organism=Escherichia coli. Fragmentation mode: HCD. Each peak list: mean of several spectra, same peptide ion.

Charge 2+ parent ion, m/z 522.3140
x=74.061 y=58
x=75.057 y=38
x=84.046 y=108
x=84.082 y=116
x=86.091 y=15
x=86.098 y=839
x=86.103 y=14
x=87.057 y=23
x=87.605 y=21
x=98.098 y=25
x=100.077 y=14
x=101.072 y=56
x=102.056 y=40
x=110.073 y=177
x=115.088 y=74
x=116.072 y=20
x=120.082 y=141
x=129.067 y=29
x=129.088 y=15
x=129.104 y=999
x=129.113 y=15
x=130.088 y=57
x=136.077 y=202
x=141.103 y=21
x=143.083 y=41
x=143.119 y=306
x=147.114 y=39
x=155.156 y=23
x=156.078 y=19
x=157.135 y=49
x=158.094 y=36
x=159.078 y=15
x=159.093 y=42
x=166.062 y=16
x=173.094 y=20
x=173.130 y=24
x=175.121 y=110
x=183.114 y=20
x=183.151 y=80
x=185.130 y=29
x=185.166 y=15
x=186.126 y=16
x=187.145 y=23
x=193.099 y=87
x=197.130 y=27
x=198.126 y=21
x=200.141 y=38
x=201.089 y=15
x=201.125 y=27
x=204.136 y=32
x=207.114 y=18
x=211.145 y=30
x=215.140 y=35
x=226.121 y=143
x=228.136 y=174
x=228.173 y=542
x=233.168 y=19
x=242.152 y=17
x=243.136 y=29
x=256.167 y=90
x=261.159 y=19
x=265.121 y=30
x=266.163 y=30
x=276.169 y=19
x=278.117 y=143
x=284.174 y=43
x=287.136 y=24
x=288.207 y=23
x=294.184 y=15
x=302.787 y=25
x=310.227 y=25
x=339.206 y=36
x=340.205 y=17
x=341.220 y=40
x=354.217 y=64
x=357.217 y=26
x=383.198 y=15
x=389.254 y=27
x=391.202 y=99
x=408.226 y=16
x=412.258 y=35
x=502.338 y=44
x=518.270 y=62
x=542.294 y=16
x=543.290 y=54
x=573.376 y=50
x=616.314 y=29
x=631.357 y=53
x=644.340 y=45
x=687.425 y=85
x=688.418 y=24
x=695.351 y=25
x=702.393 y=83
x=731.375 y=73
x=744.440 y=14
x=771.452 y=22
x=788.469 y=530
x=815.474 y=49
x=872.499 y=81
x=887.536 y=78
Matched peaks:
74.061 immonium T
86.098 immonium L/I
87.057 immonium N
129.104 a1
129.113 immonium R
157.135 int AL-28
158.094 y1-17
173.130 int VT-28
175.121 y1
183.114 int VT-18
185.130 int AL
187.145 int LT-28
197.130 int LT-18
201.125 int VT
215.140 int LT
228.173 a2
256.167 b2
276.169 y2
287.136 int TNA
339.206 b3-18
340.205 b3-18 iso1
357.217 b3
389.254 y3
412.258 int NALL
502.338 y4
542.294 b5
573.376 y5
687.425 y6
688.418 y6 iso1
788.469 y7
887.536 y8
Shortlist:
1. (cam)-VVTNALLTR - very strong
Mods: carbamidomethylation on the N-terminus
Elemental formula: C45H82N14O14
Monoisotopic mass: 1042.6135 Da
Cleavages seen: 8 of 8
Protein's organism: Escherichia coli
Order not shown by the fragments: none